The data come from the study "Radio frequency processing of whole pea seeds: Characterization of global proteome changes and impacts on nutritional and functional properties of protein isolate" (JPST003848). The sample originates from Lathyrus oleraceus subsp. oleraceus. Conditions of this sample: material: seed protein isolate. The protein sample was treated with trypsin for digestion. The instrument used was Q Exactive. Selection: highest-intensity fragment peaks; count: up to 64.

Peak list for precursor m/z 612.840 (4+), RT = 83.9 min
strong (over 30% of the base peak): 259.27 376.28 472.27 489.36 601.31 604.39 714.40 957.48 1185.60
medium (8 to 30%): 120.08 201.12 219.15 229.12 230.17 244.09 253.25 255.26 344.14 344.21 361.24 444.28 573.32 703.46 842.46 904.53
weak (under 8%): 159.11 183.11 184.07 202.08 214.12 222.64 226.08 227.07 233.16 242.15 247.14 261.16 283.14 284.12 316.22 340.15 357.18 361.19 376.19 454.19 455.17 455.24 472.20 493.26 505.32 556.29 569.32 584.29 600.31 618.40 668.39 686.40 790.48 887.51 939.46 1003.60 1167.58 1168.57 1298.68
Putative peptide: (+229.16)-NQQ(+0.98)LQDLDLFVNSVDLK(+229.16) [50%]; or (+229.16)-NQQ(+0.98)LQDLDIFVNSVDIK(+229.16) [50%]
The sequence fits with Ile and with Leu.
Explained peaks (first sequence): 120.08: F immonium, 184.07: NS-H2O internal, 201.12: DL-CO internal, 202.08: NS internal, 214.12: VN internal, 219.15: FV-CO internal, 229.12: DL internal, 230.17: cleaved tag, 233.16: LF-CO internal, 242.15: LQ internal, 244.09: QD internal, 247.14: FV internal, 261.16: LF internal, 316.22: a1, 344.14: DLD internal, 344.21: b1, 357.18: LQD internal, 361.19: FVN internal, 376.19: DLF internal, 376.28: y1, 444.28: a2, 455.24: b2-NH3, 472.20: QDLD internal, 472.27: b2, 489.36: y2, 573.32: a3, 584.29: b3-NH3, 601.31: b3, 604.39: y3, 686.40: a4, 703.46: y4, 714.40: b4, 790.48: y5, 842.46: b5, 887.51: y6-NH3, 904.53: y6, 957.48: b6, 1003.60: y7, 1167.58: b8-H2O, 1168.57: b8-NH3, 1185.60: b8, 1298.68: b9